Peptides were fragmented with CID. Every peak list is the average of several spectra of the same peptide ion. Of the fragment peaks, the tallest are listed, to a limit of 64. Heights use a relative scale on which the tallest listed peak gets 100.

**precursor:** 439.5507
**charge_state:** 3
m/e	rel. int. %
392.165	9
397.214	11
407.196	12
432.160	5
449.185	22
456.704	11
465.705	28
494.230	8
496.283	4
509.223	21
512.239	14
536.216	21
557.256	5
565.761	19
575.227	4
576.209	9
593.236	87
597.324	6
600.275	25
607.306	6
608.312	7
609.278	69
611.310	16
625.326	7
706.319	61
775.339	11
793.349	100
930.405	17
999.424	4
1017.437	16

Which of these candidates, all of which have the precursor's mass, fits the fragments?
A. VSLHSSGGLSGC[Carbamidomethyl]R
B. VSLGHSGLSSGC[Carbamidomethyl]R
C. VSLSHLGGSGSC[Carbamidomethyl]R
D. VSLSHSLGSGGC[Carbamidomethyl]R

VSLSHSLGSGGC[Carbamidomethyl]R, listed as D. Tally of matched b and y ions: 8 for A, 5 for B, 7 for C and 13 for D.

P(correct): 0.99
Fragment matches: 392.165 = y3, 432.160 = y4-NH3, 449.185 = y4, 456.704 = y9-H2O++, 465.705 = y9++, 509.223 = y10++, 536.216 = y5, 565.761 = y11++, 575.227 = y6-H2O, 576.209 = y6-NH3, 593.236 = y6, 600.275 = y12-H2O++, 609.278 = y12++, 611.310 = b6, 706.319 = y7, 775.339 = y8-H2O, 793.349 = y8, 930.405 = y9, 999.424 = y10-H2O, 1017.437 = y10